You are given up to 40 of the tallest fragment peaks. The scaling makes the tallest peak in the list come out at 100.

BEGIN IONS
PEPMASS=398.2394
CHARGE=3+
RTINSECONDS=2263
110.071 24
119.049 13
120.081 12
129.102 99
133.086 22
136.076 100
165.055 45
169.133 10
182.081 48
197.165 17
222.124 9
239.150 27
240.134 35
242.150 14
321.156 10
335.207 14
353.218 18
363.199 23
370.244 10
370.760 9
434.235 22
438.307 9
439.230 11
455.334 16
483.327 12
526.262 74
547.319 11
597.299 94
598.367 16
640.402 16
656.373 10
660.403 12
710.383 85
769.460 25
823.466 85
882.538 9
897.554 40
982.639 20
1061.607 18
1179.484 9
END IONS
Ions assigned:
136.076	Y immonium
597.299	y5
823.466	y7
710.383	y6
526.262	y4
182.081	y1
353.218	b3-NH3
1061.607	y9-H2O
455.334	a4
242.150	b2
483.327	b4
439.230	y3
370.244	b3
321.156	y2-NH3
Plausible peptides:
* IQKLLASTRY: 0.99
Mods: none; Formula: C54H93N15O15; Error: -1.0 ppm; Intensity explained: 52%; From protein: Collagen alpha-3(VI) chain (COL6A3, P12111); Position in protein: 1416-1425; Species: Homo sapiens; Residues whose order the peaks leave open: I1-Q2, T8-R9

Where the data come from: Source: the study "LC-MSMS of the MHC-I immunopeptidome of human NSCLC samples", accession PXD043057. The sample originates from Homo sapiens. Recorded for this sample: material: lung tumor tissue; clinical group: non-small cell lung carcinoma; extract: MHC class I immunoprecipitation (W6/32), eluted peptides. Protease digestion: not performed. Acquired on orbitrap.